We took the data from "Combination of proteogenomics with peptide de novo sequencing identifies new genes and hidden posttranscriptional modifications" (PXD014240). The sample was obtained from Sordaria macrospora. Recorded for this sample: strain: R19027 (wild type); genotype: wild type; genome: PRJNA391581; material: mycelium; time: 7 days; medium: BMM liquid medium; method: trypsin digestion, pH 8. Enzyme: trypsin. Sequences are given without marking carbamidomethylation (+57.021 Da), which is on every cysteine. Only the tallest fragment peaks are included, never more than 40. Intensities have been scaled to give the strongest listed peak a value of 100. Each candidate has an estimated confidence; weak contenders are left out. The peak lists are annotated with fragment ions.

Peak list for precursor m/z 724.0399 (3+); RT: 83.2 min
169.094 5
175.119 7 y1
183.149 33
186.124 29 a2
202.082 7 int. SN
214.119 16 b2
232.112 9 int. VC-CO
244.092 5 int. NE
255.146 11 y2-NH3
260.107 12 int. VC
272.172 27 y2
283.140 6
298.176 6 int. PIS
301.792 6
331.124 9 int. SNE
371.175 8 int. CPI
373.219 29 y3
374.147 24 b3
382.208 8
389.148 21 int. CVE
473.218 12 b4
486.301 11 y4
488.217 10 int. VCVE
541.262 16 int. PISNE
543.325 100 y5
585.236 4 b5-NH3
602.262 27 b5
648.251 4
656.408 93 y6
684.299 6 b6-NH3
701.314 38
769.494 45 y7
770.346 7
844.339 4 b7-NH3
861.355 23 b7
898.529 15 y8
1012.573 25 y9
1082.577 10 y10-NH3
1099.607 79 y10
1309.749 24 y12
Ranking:
- NVCVEVCPISNEILGLTPR (prob. 99%)
Molecular formula: C92H156N26O30S2
Calculated monoisotopic mass: 2169.0922 Da
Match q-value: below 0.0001
Protein match: Adenosine deaminase domain-containing protein (SMACR_07113, A0A8S8ZWW9)
Protein positions: 618-636
Precursor neutral mass: 2169.098 Da